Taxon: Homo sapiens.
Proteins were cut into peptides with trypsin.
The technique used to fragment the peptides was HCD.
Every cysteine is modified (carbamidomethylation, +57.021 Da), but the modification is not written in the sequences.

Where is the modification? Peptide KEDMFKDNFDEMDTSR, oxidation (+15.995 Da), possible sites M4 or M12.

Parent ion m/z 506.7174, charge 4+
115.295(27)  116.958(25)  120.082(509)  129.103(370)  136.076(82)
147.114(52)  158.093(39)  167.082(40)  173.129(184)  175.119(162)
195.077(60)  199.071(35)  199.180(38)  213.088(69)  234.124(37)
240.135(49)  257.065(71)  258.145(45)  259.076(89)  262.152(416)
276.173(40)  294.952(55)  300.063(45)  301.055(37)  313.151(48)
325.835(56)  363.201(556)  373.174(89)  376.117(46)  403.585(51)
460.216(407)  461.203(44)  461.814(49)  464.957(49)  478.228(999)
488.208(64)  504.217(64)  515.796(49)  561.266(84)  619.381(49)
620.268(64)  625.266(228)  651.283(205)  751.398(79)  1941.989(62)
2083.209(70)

Checked against y5 at 625.266 and b5 at 651.283: M12 fits, no fit for M4. Site: M12. Peptide: KEDMFKDNFDEM[+15.9949]DTSR.

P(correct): 0.99
Peak labels: [(175.119, "y1"), (262.152, "y2"), (363.201, "y3"), (478.228, "y4"), (625.266, "y5"), (258.145, "b2"), (373.174, "b3"), (504.217, "b4"), (651.283, "b5"), (158.093, "y1-NH3"), (460.216, "y4-H2O"), (461.203, "y4-NH3"), (561.266, "y5-CH4SO"), (240.135, "b2-H2O"), (276.173, "int FK"), (376.117, "int EDM"), (120.082, "immonium F")]